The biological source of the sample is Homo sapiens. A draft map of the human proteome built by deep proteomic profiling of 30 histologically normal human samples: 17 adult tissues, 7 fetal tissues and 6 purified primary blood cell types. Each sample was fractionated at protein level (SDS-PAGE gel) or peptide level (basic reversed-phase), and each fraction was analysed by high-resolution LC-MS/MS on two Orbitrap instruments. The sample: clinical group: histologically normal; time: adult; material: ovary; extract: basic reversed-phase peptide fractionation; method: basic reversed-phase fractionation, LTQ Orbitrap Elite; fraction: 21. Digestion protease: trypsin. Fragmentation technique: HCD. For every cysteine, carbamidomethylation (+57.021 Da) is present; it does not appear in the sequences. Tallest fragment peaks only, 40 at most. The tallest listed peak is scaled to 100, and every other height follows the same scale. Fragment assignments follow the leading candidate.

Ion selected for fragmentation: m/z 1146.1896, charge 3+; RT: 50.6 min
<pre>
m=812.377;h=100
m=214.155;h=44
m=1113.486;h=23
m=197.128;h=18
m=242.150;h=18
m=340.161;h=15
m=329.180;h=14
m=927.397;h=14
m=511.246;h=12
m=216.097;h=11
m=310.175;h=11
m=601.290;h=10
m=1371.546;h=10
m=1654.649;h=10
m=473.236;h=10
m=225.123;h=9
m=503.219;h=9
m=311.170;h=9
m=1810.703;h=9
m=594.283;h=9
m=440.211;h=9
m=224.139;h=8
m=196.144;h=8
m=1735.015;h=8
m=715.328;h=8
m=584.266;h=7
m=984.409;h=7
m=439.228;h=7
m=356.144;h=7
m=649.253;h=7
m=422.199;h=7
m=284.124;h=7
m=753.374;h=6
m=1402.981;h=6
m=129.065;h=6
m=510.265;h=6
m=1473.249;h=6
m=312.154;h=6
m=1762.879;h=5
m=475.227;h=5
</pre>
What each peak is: 310.175 -> y2, 473.236 -> y3, 601.290 -> y4, 715.328 -> y5, 812.377 -> y6, 927.397 -> y7, 242.150 -> b2, 329.180 -> b3, 584.266 -> y4-NH3, 1113.486 -> y20-NH3(2+), 224.139 -> b2-H2O, 225.123 -> b2-NH3, 311.170 -> b3-H2O, 312.154 -> b3-NH3, 439.228 -> b4-H2O, 440.211 -> b4-NH3, 510.265 -> b5-H2O, 511.246 -> b5-NH3, 753.374 -> b8-H2O, 214.155 -> a2, 216.097 -> int SQ, 284.124 -> int GPE, 340.161 -> int HTT, 356.144 -> int PEE, 503.219 -> int PNQY
Peptide call: QLSQATAAATNHTTDN[Deamidated]GVGPEEESVDPNQYYK
Confidence: toss-up
Other contenders: QLSQATAAATNHTTDNGVGPEEESVDPNQYYK picked at isotope +1, long shot; QLSQATAAATN[Deamidated]HTTDNGVGPEEESVDPNQYYK, long shot
Precursor neutral mass: 3435.547 Da